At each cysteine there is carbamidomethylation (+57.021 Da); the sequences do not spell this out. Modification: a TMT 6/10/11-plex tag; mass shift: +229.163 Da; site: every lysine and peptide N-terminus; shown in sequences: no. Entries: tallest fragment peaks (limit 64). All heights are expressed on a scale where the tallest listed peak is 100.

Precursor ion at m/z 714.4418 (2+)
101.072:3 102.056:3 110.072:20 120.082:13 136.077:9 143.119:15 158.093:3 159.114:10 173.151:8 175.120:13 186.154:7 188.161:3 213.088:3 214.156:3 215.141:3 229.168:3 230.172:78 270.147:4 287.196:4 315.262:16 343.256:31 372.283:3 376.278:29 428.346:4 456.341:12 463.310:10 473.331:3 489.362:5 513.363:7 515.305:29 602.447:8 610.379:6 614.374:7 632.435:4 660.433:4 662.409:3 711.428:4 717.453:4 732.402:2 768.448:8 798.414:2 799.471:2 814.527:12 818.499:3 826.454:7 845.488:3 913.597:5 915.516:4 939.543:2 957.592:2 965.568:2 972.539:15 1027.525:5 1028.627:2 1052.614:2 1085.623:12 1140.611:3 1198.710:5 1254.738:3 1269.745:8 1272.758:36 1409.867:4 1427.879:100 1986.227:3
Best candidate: GLDVPDLLK - 90%
Calculated mass: 1426.8801 Da; Precursor error: -7.7 ppm; Explained intensity: 31%; Protein's organism: Cupriavidus necator; Neutral mass: 1426.869 Da; Order not shown by the fragments: none
Peak assignments:
101.072 3 n/a
102.056 3 n/a
110.072 20 n/a
120.082 13 n/a
136.077 9 n/a
143.119 15 n/a
158.093 3 n/a
159.114 10 n/a
173.151 8 n/a
175.120 13 n/a
186.154 7 n/a
188.161 3 n/a
213.088 3 n/a
214.156 3 n/a
215.141 3 n/a
229.168 3 n/a
230.172 78 cleaved tag
270.147 4 n/a
287.196 4 b1
315.262 16 n/a
343.256 31 n/a
372.283 3 a2
376.278 29 y1
428.346 4 n/a
456.341 12 n/a
463.310 10 n/a
473.331 3 n/a
489.362 5 y2
513.363 7 n/a
515.305 29 b3
602.447 8 y3
610.379 6 n/a
614.374 7 b4
632.435 4 n/a
660.433 4 n/a
662.409 3 n/a
711.428 4 b5
717.453 4 n/a
732.402 2 n/a
768.448 8 n/a
798.414 2 n/a
799.471 2 n/a
814.527 12 y5
818.499 3 n/a
826.454 7 b6
845.488 3 n/a
913.597 5 y6
915.516 4 n/a
939.543 2 b7
957.592 2 n/a
965.568 2 n/a
972.539 15 n/a
1027.525 5 n/a
1028.627 2 y7
1052.614 2 b8
1085.623 12 n/a
1140.611 3 n/a
1198.710 5 n/a
1254.738 3 n/a
1269.745 8 n/a
1272.758 36 n/a
1409.867 4 n/a
1427.879 100 n/a
1986.227 3 n/a

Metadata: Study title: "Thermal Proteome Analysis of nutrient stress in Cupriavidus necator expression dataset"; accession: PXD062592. Sample organism: Cupriavidus necator H16. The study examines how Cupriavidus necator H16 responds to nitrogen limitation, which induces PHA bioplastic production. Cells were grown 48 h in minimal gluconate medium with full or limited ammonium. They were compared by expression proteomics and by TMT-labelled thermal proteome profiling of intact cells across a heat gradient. Cells lysed in urea or heated over a 30–100 °C gradient then lysed; tryptic digestion, TMT-10plex labelling for thermal profiling; nano-LC C18, 300 min gradient; Q Exactive positive mode, top-12 DDA HCD; MaxQuant search. Sample conditions: strain: H16; material: cells. Protein cleavage by trypsin. The spectra were recorded on Q Exactive. Charge deconvolution was applied to those fragments whose charge was readable.